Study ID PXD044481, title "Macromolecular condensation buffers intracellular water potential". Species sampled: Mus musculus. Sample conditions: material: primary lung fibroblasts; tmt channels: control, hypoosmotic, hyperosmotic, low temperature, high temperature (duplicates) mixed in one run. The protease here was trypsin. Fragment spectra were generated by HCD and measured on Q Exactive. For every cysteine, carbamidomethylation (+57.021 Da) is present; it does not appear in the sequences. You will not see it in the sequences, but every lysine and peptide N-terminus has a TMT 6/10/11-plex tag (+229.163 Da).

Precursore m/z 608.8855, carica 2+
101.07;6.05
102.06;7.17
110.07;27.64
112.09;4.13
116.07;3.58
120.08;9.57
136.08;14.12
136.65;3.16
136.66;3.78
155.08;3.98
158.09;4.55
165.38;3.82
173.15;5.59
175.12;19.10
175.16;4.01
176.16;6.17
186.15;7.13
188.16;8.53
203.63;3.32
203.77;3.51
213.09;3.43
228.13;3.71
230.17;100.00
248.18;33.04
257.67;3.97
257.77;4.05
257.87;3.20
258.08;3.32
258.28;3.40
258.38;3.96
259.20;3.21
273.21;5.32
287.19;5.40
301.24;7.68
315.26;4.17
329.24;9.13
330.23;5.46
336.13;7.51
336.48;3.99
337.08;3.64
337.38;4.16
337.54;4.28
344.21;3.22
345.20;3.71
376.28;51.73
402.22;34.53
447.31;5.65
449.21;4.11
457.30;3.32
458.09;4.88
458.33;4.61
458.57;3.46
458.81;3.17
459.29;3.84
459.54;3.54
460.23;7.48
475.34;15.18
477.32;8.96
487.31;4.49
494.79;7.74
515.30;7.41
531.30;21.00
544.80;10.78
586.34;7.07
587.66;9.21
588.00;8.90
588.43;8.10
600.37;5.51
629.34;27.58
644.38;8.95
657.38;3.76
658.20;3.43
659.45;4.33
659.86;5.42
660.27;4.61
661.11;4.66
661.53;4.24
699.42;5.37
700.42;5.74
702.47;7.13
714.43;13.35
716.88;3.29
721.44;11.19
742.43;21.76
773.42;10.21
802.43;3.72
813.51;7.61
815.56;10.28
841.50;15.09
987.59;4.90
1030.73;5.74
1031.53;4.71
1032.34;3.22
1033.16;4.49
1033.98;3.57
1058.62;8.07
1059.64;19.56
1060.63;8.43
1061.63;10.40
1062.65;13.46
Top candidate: GDINLVK (high)
Mods: only the fixed ones
Elemental formula: C49[13C]8H99N11[15N]2O15
Mass error: -2.3 ppm
Matched intensity: 38%
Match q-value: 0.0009
Ions assigned: whole tag at 230.17 | a1 at 259.20 | b1 at 287.19 | y1 at 376.28 | b2 at 402.22 | y2 at 475.34 | a3 at 487.31 | b3 at 515.30 | y3 at 588.43 | prec-NH3²⁺ at 600.37 | b4 at 629.34 | y4 at 702.47 | a5 at 714.43 | b5 at 742.43 | a6 at 813.51 | y5 at 815.56 | b6 at 841.50